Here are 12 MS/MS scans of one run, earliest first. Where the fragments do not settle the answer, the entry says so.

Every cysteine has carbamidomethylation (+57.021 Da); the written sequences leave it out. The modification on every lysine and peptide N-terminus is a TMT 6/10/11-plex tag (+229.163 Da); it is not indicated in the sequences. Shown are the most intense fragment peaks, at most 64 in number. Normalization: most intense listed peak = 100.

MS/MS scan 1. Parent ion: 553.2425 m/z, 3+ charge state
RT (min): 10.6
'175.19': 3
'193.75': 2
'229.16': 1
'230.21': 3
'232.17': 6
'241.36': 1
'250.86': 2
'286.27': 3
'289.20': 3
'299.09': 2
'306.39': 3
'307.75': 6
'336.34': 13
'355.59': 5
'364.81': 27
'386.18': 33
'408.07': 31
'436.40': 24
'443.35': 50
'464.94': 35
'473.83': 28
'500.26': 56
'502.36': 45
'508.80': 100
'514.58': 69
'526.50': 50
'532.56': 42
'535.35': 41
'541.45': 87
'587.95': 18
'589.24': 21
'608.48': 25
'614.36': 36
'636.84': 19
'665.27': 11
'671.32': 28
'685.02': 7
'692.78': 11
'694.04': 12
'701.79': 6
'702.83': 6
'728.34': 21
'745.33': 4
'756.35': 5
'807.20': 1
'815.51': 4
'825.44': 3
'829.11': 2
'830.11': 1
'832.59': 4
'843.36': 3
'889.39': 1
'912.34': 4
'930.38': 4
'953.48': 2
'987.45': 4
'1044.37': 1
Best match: AGS[+79.9663]SGSSSGGGGGGPGGR (confidence 40%); alternatively AGSS[+79.9663]GSSSGGGGGGPGGR (confidence 30%); alternatively AGSSGS[+79.9663]SSGGGGGGPGGR (confidence 25%)
Positional isomers that this scan does not fully resolve.
Taxon: Homo sapiens
Precursor neutral mass: 1656.706 Da
Fragment matches (top candidate): {"y1": 175.19, "y2": 232.17, "y3": 289.20, "y8^2": 307.75, "y9^2": 336.34, "y10^2": 364.81, "y4": 386.18, "y11^2": 408.07, "y5": 443.35, "b10-H3PO4^2": 473.83, "y6": 500.26, "b11-H3PO4^2": 502.36, "b14-H3PO4^2": 587.95, "b13^2": 608.48, "y8": 614.36, "b16-H3PO4^2": 665.27, "y9": 671.32, "y10": 728.34, "b7-H3PO4": 745.33, "b6": 756.35, "y11": 815.51, "b7": 843.36, "b9-H3PO4": 889.39, "b8-H2O": 912.34, "b8": 930.38, "b9": 987.45, "b10": 1044.37}

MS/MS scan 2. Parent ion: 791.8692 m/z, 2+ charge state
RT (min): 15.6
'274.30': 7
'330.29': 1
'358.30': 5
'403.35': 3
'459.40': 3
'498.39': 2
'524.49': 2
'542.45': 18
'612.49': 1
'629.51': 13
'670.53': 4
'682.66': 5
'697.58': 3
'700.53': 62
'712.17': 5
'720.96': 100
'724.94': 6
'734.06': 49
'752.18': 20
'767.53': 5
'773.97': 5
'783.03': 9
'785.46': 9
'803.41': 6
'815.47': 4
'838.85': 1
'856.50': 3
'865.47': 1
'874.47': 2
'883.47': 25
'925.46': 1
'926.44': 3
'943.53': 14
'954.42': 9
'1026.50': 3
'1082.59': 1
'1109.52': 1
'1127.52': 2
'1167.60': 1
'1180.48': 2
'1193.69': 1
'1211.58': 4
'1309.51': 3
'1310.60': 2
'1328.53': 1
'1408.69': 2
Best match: QTT[+79.9663]QDAPEEVR (confidence 98%)
Modified residues: phosphorylation on T3
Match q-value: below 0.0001
Taxon: Homo sapiens
Precursor neutral mass: 1581.724 Da
Fragment matches: {"y2": 274.30, "a1": 330.29, "b1": 358.30, "y3": 403.35, "b2": 459.40, "b3-H3PO4": 542.45, "y5": 629.51, "b4-H3PO4": 670.53, "y6": 700.53, "p-H2O^2": 783.03, "b5-H3PO4": 785.46, "y7": 815.47, "b6-H3PO4": 856.50, "b5-H2O": 865.47, "b5": 883.47, "y8-H2O": 925.46, "y8": 943.53, "b6": 954.42, "y9-H3PO4": 1026.50, "b8-H3PO4": 1082.59, "y10-H3PO4": 1127.52, "b9-H3PO4": 1211.58, "b9": 1309.51, "b10": 1408.69}

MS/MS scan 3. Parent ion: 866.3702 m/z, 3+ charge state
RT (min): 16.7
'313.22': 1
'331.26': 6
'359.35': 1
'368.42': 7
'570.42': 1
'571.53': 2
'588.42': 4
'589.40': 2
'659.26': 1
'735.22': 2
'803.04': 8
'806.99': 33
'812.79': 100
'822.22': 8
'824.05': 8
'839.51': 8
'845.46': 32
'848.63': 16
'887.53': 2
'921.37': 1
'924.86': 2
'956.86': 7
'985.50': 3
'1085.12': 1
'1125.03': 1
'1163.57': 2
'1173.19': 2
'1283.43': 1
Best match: TTSS[+79.9663]ANNPNLM[+15.9949]YQDECDRR (confidence 35%); alternatively TTS[+79.9663]SANNPNLM[+15.9949]YQDECDRR (confidence 25%); alternatively T[+79.9663]TSSANNPNLM[+15.9949]YQDECDRR (confidence 15%); alternatively TT[+79.9663]SSANNPNLM[+15.9949]YQDECDRR (confidence 10%)
Positional isomers that this scan does not fully resolve.
Taxon: Homo sapiens
Precursor neutral mass: 2596.089 Da
Fragment matches (top candidate): {"y5^2": 368.42, "y5": 735.22, "y12^2": 806.99, "b7-H3PO4": 887.53, "y15^2": 956.86, "b7": 985.50}

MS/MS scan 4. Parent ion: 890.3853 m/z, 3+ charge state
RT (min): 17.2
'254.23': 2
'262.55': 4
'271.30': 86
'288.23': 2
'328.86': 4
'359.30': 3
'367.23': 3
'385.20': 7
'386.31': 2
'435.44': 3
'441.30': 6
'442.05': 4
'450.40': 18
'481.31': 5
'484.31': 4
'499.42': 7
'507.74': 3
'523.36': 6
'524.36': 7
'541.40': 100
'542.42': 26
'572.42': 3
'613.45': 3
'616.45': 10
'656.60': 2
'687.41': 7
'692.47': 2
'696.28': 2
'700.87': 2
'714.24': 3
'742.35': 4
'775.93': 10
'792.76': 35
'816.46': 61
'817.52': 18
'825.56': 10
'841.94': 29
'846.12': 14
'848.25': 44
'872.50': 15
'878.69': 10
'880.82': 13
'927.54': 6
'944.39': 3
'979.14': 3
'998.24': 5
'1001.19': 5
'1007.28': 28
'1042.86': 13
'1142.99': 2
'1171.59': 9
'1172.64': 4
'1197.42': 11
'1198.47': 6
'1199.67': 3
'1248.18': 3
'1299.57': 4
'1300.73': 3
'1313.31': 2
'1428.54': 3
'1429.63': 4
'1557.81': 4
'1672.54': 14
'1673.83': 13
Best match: EQEAEPEEQEEDS[+79.9663]SSDPRLR (confidence 45%); alternatively EQEAEPEEQEEDSS[+79.9663]SDPRLR (confidence 40%); alternatively EQEAEPEEQEEDSSS[+79.9663]DPRLR (confidence 15%)
Positional isomers that this scan does not fully resolve.
Taxon: Homo sapiens
Precursor neutral mass: 2668.134 Da
Fragment matches (top candidate): {"y4^2": 271.30, "y2": 288.23, "y5^2": 328.86, "b1": 359.30, "y8-H3PO4^2": 450.40, "y8^2": 499.42, "y9-H3PO4^2": 507.74, "y4-H2O": 523.36, "y4-NH3": 524.36, "y4": 541.40, "y4 13C": 542.42, "y10-H3PO4^2": 572.42, "b3": 616.45, "b4": 687.41, "y12-H3PO4^2": 700.87, "b5": 816.46, "b5 13C": 817.52, "y15-H3PO4^2 or y14^2": 878.69, "y15^2": 927.54, "b15^2": 1007.28, "y18-H3PO4^2": 1042.86, "b8": 1171.59, "b8 13C": 1172.64, "b19^2": 1248.18, "b9": 1299.57, "b9 13C": 1300.73, "b10": 1428.54, "b11": 1557.81}

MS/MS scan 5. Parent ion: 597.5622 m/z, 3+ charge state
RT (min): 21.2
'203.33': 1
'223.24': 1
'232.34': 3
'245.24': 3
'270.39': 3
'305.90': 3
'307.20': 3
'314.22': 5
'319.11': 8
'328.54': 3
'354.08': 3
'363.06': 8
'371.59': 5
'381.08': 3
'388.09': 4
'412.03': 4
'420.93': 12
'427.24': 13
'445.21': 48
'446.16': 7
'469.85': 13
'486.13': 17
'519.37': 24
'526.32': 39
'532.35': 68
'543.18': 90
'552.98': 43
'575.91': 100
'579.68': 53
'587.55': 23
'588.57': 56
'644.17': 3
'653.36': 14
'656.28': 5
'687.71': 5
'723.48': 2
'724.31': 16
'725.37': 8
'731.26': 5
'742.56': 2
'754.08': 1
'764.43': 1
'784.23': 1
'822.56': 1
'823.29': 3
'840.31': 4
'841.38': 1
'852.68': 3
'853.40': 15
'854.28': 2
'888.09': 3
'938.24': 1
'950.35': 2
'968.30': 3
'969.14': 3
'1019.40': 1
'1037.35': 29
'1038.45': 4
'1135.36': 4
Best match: YESDEDS[+79.9663]LGS[+79.9663]SGR (confidence 85%); alternatively YESDEDS[+79.9663]LGSS[+79.9663]GR (confidence 10%)
Positional isomers that this scan does not fully resolve.
Modified residues: phosphorylation on S7 and phosphorylation on S10
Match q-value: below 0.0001
Taxon: Homo sapiens
Precursor neutral mass: 1789.665 Da
Fragment matches (top candidate): {"y3": 319.11, "y6^2": 328.54, "y7-H3PO4^2 or b4^2": 363.06, "y4-H3PO4": 388.09, "y7^2": 412.03, "y8-H3PO4^2": 420.93, "b5^2": 427.24, "y5-H3PO4": 445.21, "y5-H3PO4 13C": 446.16, "y8^2": 469.85, "y4": 486.13, "b7-H3PO4^2": 519.37, "y5": 543.18, "b8-H3PO4^2": 575.91, "b9^2": 653.36, "y6": 656.28, "b10-H3PO4^2": 687.71, "b4": 724.31, "b4 13C": 725.37, "b11-H3PO4^2": 731.26, "y7": 823.29, "y8-H3PO4": 840.31, "y8-H3PO4 13C": 841.38, "b5": 853.40, "b5 13C": 854.28, "y8": 938.24, "b6": 968.30, "b7-H3PO4": 1037.35, "b7-H3PO4 13C": 1038.45, "b7": 1135.36}

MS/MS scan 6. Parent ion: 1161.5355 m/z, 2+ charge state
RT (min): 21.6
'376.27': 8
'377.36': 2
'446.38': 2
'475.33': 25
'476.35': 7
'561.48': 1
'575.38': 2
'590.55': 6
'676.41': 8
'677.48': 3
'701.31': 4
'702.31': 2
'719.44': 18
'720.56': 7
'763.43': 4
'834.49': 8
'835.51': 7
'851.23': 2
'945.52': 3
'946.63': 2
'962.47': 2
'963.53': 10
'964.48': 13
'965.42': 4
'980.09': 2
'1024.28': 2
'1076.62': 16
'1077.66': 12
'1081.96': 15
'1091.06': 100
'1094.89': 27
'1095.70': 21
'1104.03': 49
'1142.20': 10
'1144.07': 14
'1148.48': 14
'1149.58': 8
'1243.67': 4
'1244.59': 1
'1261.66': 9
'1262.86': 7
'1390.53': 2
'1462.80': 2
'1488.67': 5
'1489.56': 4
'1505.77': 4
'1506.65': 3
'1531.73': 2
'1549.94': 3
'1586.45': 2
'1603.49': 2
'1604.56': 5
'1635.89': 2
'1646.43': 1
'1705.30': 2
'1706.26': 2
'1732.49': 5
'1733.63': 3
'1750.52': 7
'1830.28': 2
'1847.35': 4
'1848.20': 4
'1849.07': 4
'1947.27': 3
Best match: ESTESSNTT[+79.9663]IEDEDVK (confidence 60%); alternatively ESTESSNT[+79.9663]TIEDEDVK (confidence 20%); alternatively ESTESS[+79.9663]NTTIEDEDVK (confidence 15%)
Positional isomers that this scan does not fully resolve.
Taxon: Homo sapiens
Precursor neutral mass: 2321.056 Da
Fragment matches (top candidate): {"y1": 376.27, "y1 13C": 377.36, "b2": 446.38, "y2": 475.33, "y2 13C": 476.35, "y3": 590.55, "b4": 676.41, "b4 13C": 677.48, "y4": 719.44, "y4 13C": 720.56, "b5": 763.43, "y5": 834.49, "y6-H2O": 945.52, "y6": 963.53, "b7": 964.48, "b7 13C": 965.42, "y7": 1076.62, "y7 13C": 1077.66, "b9-H3PO4": 1148.48, "b9-H3PO4 13C": 1149.58, "b10-H3PO4": 1261.66, "b11": 1488.67, "b11 13C": 1489.56, "b12-H3PO4": 1505.77, "b12-H3PO4 13C": 1506.65}

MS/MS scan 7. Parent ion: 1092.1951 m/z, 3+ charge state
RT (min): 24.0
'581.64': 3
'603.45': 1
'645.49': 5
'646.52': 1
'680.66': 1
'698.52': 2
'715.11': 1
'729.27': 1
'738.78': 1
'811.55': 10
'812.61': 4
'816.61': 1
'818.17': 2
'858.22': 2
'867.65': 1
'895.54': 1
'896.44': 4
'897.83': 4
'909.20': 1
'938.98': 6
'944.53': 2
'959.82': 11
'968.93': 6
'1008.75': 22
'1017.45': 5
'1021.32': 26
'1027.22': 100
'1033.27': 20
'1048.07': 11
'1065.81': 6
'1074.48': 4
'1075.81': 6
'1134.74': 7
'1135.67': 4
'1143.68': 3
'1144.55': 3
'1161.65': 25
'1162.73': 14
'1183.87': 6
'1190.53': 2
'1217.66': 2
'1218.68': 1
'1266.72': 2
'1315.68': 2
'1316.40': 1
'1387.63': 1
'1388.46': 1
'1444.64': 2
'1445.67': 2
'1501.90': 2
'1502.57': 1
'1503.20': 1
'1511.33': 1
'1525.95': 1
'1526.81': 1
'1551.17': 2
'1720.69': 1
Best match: SATRPS[+79.9663]PS[+79.9663]PERSSTGPEPPAPTPLLAER (confidence 70%); alternatively SATRPS[+79.9663]PSPERSS[+79.9663]TGPEPPAPTPLLAER (confidence 10%); alternatively SATRPS[+79.9663]PSPERS[+79.9663]STGPEPPAPTPLLAER (confidence 5%)
Positional isomers that this scan does not fully resolve.
Taxon: Homo sapiens
Precursor neutral mass: 3273.563 Da
Fragment matches (top candidate): {"y11^2": 581.64, "b4": 645.49, "b4 13C": 646.52, "b6-H3PO4": 811.55, "b6-H3PO4 13C": 812.61, "y8": 896.44, "y18^2": 938.98, "b17-H3PO4^2": 1008.75, "y22-H3PO4^2": 1134.74, "y11-H2O": 1143.68, "y11-NH3": 1144.55, "y11": 1161.65, "y11 13C": 1162.73, "y22^2": 1183.87, "y24-H3PO4^2": 1266.72}

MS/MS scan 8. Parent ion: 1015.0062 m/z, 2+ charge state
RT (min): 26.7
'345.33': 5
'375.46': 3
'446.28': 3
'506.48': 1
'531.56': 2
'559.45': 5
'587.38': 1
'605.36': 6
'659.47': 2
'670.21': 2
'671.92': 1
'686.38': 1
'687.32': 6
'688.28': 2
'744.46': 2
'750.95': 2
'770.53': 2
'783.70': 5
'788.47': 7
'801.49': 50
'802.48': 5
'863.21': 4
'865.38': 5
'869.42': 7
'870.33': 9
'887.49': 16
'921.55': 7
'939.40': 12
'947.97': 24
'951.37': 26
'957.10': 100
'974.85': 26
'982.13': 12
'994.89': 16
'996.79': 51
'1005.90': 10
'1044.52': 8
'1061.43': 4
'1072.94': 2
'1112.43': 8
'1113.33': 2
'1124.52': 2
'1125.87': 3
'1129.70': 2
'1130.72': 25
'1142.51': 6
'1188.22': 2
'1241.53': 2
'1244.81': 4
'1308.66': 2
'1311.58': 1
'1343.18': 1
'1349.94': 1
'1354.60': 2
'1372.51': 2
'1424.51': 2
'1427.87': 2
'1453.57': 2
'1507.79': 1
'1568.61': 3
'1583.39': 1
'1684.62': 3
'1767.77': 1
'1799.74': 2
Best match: DTLQTVSSS[+79.9663]PVTEISR (confidence 98%)
Modified residues: phosphorylation on S9
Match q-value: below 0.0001
Taxon: Homo sapiens
Precursor neutral mass: 2027.998 Da
Fragment matches: {"b1": 345.33, "y3": 375.46, "b2": 446.28, "b3": 559.45, "y5": 605.36, "b5": 788.47, "y7": 801.49, "y7 13C": 802.48, "b6-H2O": 869.42, "y8-H3PO4 or b6-NH3": 870.33, "b6": 887.49, "y8-NH3": 951.37, "p-H2O^2": 1005.90, "y10-H2O": 1124.52, "b9-H3PO4": 1130.72, "y10": 1142.51, "y11": 1241.53, "y12-H3PO4": 1244.81, "b10-NH3": 1308.66, "b12-H3PO4": 1427.87, "b12-H2O": 1507.79}

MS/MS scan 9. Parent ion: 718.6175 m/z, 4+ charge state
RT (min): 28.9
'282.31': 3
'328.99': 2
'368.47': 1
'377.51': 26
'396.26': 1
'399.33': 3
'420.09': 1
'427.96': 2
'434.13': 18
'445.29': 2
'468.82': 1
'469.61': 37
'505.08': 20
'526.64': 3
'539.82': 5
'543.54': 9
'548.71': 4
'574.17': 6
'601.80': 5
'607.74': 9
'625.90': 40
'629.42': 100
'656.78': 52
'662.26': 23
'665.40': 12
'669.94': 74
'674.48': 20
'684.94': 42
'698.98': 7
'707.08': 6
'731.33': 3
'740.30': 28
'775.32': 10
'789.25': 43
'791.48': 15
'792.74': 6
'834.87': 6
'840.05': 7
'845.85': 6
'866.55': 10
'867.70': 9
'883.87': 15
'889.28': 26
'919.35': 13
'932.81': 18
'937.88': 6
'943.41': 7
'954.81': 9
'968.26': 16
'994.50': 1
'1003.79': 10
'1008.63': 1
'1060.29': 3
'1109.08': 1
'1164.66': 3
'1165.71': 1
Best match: ALELPLAASSIPRPRT[+79.9663]PS[+79.9663]PESHR (confidence 80%); alternatively ALELPLAASSIPRPRT[+79.9663]PSPES[+79.9663]HR (confidence 15%)
Positional isomers that this scan does not fully resolve.
Taxon: Homo sapiens
Precursor neutral mass: 2870.441 Da
Fragment matches (top candidate): {"b5^2": 377.51, "y3": 399.33, "b7^2": 469.61, "b8^2": 505.08, "b3": 543.54, "b16-H3PO4^3": 629.42, "y10^2": 662.26, "y11-H2O^2": 731.33, "y11^2": 740.30, "b13^2 or y6-NH3": 775.32, "y12^2": 789.25, "y7-H3PO4": 791.48, "b20-H3PO4^3": 792.74, "y14-H3PO4^2": 840.05, "y13^2": 845.85, "b6": 866.55, "y7": 889.28, "y15^2": 932.81, "b16-H3PO4^2": 943.41, "y17-H3PO4^2": 954.81, "y16^2": 968.26, "y17^2": 1003.79, "b8": 1008.63, "y18^2": 1060.29, "b10-H2O": 1164.66, "b10-H2O 13C": 1165.71}

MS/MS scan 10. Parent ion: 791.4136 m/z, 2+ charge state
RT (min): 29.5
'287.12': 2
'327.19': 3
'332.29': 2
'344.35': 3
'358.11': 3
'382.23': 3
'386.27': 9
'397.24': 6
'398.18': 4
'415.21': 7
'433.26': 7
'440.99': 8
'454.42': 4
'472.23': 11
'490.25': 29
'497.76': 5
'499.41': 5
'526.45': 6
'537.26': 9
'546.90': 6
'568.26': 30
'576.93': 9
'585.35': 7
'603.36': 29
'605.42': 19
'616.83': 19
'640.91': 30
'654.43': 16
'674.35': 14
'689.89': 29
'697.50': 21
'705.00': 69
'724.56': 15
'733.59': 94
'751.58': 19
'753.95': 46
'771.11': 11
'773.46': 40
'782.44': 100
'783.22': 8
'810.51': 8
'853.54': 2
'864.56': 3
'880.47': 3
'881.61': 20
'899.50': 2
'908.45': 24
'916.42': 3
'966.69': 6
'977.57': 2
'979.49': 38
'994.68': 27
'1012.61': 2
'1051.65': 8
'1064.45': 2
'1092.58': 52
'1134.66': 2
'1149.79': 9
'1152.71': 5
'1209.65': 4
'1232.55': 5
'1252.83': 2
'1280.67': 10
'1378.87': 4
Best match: RLS[+79.9663]ELALGTGAQG (confidence 99%)
Modified residues: phosphorylation on S3
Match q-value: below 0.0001
Taxon: Homo sapiens
Precursor neutral mass: 1580.813 Da
Fragment matches: {"y4": 332.29, "b1": 386.27, "y5-H2O": 415.21, "y5": 433.26, "y6-H2O": 472.23, "y6": 490.25, "b7-H3PO4^2": 497.76, "b2": 499.41, "b8-H3PO4^2": 526.45, "b7^2": 546.90, "b3-H3PO4": 568.26, "b9-H3PO4^2": 576.93, "y7-H2O": 585.35, "y7": 603.36, "b10-H3PO4^2": 605.42, "b11-H3PO4^2": 640.91, "b10^2": 654.43, "y8": 674.35, "b11^2": 689.89, "b4-H3PO4": 697.50, "b12-H3PO4^2": 705.00, "b12^2": 753.95, "p-H2O^2": 782.44, "b5-H3PO4": 810.51, "a5": 880.47, "b6-H3PO4": 881.61, "y10-NH3": 899.50, "b5": 908.45, "y10": 916.42, "b6": 979.49, "b7-H3PO4": 994.68, "b8-H3PO4": 1051.65, "b7": 1092.58, "b9-H3PO4": 1152.71, "b10-H3PO4": 1209.65, "b9-H2O": 1232.55, "b11-H3PO4": 1280.67, "b11": 1378.87}

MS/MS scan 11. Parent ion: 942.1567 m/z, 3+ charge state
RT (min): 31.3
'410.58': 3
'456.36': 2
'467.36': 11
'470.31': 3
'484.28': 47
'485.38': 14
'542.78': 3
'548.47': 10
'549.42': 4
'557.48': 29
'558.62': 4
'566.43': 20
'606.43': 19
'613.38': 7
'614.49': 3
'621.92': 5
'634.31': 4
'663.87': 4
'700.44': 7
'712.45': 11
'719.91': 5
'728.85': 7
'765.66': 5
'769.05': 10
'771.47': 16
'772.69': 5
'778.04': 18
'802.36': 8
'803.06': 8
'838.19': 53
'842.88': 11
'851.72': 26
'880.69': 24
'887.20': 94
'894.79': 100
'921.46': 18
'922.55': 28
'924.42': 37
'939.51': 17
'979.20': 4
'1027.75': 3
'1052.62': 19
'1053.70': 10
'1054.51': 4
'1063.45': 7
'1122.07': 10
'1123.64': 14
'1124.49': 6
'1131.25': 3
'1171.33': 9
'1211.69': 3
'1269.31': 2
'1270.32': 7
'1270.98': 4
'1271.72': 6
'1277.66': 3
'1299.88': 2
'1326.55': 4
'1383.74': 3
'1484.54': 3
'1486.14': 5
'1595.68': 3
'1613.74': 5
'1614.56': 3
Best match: RRGSSGS[+79.9663]VDETLFALPAASEPVIR (confidence 45%); alternatively RRGSS[+79.9663]GSVDETLFALPAASEPVIR (confidence 30%); alternatively RRGS[+79.9663]SGSVDETLFALPAASEPVIR (confidence 25%)
Positional isomers that this scan does not fully resolve.
Taxon: Homo sapiens
Precursor neutral mass: 2823.448 Da
Fragment matches (top candidate): {"y4-NH3": 467.36, "y9^2": 470.31, "y4": 484.28, "y4 13C": 485.38, "b9-H3PO4^2": 557.48, "b9^2": 606.43, "y5": 613.38, "y5 13C": 614.49, "b10-H3PO4^2": 621.92, "y6": 700.44, "b11-H2O^2": 712.45, "b12-H3PO4^2": 728.85, "b12-H2O^2": 769.05, "y7": 771.47, "b12^2": 778.04, "b13-H3PO4^2": 802.36, "b14-H3PO4^2": 838.19, "b13-NH3^2 or b13-H2O^2": 842.88, "b13^2 or b23-H3PO4^3": 851.72, "b14^2": 887.20, "b15-H3PO4^2": 894.79, "y9-H2O": 921.46, "y9-NH3": 922.55, "y9": 939.51, "b17^2": 1027.75, "y10": 1052.62, "y10 13C": 1053.70, "b20-H3PO4^2": 1122.07, "y11": 1123.64, "y11 13C": 1124.49, "b20^2 or y23-H3PO4^2": 1171.33, "b22^2": 1269.31, "y13": 1383.74, "y15": 1613.74, "y15 13C": 1614.56}

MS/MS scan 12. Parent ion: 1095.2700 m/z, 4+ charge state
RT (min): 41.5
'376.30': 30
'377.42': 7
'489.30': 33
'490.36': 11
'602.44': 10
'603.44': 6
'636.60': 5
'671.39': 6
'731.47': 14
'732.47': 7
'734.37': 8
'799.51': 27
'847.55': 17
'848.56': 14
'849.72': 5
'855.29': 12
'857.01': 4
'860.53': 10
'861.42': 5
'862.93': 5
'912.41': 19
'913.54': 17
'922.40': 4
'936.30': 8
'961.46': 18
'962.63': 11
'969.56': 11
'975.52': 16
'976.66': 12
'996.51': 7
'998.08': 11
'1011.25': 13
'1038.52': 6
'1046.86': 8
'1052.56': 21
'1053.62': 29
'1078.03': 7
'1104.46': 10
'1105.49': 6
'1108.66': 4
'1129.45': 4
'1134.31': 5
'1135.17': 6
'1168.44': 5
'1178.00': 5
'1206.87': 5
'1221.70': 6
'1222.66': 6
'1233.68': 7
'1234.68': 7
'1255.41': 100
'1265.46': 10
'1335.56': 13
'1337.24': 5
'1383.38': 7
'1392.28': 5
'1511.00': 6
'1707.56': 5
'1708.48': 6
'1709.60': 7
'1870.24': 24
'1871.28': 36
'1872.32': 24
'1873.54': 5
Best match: TFQQIQEEEDDDYPGSYS[+79.9663]PQDPSAGPLLTEELIK (confidence 65%); alternatively TFQQIQEEEDDDYPGSYSPQDPS[+79.9663]AGPLLTEELIK (confidence 15%); alternatively TFQQIQEEEDDDYPGS[+79.9663]YSPQDPSAGPLLTEELIK (confidence 10%); alternatively TFQQIQEEEDDDY[+79.9663]PGSYSPQDPSAGPLLTEELIK (confidence 5%)
Positional isomers that this scan does not fully resolve.
Taxon: Homo sapiens
Precursor neutral mass: 4377.051 Da
Fragment matches (top candidate): {"y1": 376.30, "y1 13C": 377.42, "y2": 489.30, "y2 13C": 490.36, "y3": 602.44, "y10^2": 671.39, "y4": 731.47, "y4 13C": 732.47, "b4": 734.37, "b5": 847.55, "y5": 860.53, "y5 13C": 861.42, "y6": 961.46, "y6 13C": 962.63, "b6": 975.52, "b6 13C": 976.66, "y17^2": 1052.56, "b7": 1104.46, "b7 13C": 1105.49, "y18^2": 1134.31, "b8": 1233.68, "b8 13C": 1234.68}

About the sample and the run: The sample was obtained from Homo sapiens. Sample conditions: strain: ALL-5 primary acute lymphoblastic leukemia cells; material: cells (G1 phase, elutriated); health: acute lymphoblastic leukemia; medium: Iscove's Modified Dulbecco's Medium with supplements; extract: phosphopeptide enriched (TiO2 and Fe-NTA). The peptides result from digestion with trypsin. The peptides were measured on Orbitrap Fusion Lumos. Fragment m/z values are accurate only to about 0.5.